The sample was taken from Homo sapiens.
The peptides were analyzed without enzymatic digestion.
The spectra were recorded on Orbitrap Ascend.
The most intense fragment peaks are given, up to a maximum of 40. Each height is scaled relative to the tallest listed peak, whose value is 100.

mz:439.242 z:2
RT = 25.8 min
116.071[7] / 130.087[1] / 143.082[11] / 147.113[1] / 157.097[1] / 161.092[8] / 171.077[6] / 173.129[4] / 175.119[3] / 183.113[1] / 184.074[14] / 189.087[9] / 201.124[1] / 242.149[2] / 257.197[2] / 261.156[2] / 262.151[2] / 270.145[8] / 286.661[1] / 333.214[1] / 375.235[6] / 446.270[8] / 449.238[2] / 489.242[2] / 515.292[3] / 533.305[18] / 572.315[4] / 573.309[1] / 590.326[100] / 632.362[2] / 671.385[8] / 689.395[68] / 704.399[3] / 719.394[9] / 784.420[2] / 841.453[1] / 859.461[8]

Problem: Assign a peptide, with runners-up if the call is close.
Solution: STVGSAISR
Conf.: confident
Alternatives: nothing close

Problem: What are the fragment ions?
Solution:
y6: 590.326
y7: 689.395
y5: 533.305
b2: 189.087
a2: 161.092
y7-H2O: 671.385
y4: 446.270
b3-H2O: 270.145
y3: 375.235
b2-H2O: 171.077
y6-H2O: 572.315
int. TV-CO: 173.129
y1: 175.119
y5-H2O: 515.292
y2: 262.151
int. VG: 157.097
int. TV: 201.124
int. TV-H2O: 183.113
y6-H2O++: 286.661

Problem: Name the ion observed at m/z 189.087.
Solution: The peak at m/z 189.087 comes from b2, that is, the first 2 residues (ST), charge 1+.

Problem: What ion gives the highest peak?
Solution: m/z 590.326 is y6: the last 6 residues (GSAISR), charge 1+.

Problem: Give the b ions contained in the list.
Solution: b2.